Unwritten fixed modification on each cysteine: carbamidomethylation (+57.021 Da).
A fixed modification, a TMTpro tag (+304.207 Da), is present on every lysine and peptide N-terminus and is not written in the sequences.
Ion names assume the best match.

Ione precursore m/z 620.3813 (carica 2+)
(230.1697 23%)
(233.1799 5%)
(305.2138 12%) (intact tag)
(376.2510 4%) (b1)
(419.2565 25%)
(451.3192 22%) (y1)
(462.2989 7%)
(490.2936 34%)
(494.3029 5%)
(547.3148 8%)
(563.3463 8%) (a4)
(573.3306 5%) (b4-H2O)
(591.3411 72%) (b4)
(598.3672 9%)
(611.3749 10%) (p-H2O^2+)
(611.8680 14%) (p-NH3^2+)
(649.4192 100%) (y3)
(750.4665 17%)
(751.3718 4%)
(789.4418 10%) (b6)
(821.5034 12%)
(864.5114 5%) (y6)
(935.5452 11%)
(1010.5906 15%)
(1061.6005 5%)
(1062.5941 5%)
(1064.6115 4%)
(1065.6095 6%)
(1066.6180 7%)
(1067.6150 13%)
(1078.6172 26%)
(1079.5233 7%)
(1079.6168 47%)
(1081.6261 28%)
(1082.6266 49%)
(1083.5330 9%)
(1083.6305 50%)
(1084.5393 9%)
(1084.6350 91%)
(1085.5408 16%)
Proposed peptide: AGASPTK - low
Neutral mass: 1238.748 Da

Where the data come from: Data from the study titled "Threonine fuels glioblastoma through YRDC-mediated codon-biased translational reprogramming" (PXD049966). Source organism: Homo sapiens. Cell pellets lysed in NP-40 buffer with protease and phosphatase inhibitors; 50 µg protein trypsin-digested, TMTpro labelled, fractionated, and analysed on an Orbitrap Fusion Lumos with MS2 acquisition. Conditions of this sample: strain: GSC456; material: glioblastoma stem cells; health: glioblastoma; fraction: 04. Digested with trypsin. Instrument: Orbitrap Fusion Lumos; fragmentation: HCD.